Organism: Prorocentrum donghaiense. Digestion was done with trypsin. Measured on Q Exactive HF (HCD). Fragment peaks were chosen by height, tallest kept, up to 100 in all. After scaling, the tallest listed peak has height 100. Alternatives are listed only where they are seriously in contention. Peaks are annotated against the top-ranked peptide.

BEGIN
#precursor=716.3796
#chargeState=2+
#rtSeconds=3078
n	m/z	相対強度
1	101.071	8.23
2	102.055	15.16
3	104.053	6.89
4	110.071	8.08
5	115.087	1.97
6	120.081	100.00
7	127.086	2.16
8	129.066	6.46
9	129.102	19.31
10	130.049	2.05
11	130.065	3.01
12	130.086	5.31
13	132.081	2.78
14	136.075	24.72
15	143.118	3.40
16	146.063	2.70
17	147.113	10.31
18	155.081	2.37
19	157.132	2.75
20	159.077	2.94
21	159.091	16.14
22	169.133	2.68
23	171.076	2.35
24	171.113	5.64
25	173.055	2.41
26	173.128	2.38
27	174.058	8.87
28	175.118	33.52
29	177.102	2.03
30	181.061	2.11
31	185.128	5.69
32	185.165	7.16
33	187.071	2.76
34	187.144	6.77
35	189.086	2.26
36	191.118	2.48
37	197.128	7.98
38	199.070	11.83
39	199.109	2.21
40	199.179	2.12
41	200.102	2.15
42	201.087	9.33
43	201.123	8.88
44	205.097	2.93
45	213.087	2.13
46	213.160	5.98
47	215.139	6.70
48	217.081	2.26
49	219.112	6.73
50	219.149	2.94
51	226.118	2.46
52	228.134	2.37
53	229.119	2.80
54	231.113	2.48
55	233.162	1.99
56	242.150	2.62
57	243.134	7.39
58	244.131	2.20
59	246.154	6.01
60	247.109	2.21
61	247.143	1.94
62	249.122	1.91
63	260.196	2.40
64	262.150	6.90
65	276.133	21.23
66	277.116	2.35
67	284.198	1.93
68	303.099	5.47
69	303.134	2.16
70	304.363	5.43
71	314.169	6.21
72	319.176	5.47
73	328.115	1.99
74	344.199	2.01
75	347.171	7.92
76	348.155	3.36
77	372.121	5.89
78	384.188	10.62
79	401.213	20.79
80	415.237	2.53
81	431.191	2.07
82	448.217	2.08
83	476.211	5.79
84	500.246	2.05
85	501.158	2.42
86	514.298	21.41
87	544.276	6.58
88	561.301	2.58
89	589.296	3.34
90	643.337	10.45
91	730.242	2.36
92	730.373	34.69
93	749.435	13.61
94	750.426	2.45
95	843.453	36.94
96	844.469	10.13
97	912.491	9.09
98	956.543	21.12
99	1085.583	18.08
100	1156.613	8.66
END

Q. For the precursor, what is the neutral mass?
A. Mass (neutral) 1430.745 Da, computed as (m/z − 1.00728) × 2.

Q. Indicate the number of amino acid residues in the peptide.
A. 13 residues.

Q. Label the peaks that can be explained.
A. 101.071 is a2, 102.055 is imm. E, 120.081 is imm. F, 129.066 is b2, 173.128 is int. LS-CO, 175.118 is y1, 177.102 is int. GF-CO, 189.086 is int. SE-CO, 191.118 is int. FA-CO, 199.070 is int. SE-H2O, 201.087 is int. AE, 201.123 is int. LS, 205.097 is int. GF, 215.139 is int. EL-CO, 217.081 is int. SE, 219.112 is int. FA, 243.134 is int. EL, 276.133 is b3, 314.169 is int. AEL, 319.176 is a4, 347.171 is b4, 348.155 is int. FAE, 384.188 is y3-NH3, 401.213 is y3, 448.217 is a5, 476.211 is b5, 514.298 is y4, 561.301 is a6, 589.296 is b6, 643.337 is y5, 730.373 is y6, 843.453 is y7, 956.543 is y8, 1085.583 is y9, 1156.613 is y10

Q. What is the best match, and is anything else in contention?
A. AGFAELLSELPER (99%)

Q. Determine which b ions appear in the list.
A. b2, b3, b4, b5 and b6.

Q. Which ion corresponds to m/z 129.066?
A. That's b2 at m/z 129.066, in other words the first 2 residues (AG), charge 1+.